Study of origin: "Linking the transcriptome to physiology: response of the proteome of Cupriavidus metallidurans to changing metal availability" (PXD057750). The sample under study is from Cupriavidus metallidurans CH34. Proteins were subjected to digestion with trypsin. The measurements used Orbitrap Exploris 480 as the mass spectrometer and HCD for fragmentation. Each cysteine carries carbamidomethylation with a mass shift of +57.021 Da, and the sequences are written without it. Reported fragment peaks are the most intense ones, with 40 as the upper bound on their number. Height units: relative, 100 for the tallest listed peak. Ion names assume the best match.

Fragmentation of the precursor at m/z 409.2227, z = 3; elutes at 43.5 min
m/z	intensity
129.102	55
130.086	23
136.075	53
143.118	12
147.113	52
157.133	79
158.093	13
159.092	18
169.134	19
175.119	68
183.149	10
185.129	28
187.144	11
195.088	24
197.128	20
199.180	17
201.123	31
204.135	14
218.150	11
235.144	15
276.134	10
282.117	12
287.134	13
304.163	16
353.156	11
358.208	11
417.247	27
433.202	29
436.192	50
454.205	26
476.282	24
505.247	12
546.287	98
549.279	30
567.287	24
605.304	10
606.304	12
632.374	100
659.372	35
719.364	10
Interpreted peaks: 546.29 -> y4; 436.19 -> b5-H2O; 659.37 -> y5; 549.28 -> b6-H2O; 433.20 -> y3; 454.21 -> b5; 195.09 -> b2; 567.29 -> b6; 304.16 -> y2; 287.13 -> y2-NH3; 282.12 -> b3; 353.16 -> b4
ID: HGSATLILERE, 0.99
Mods: none; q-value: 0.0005; Stretches of unproven order: H1-G2, R10-E11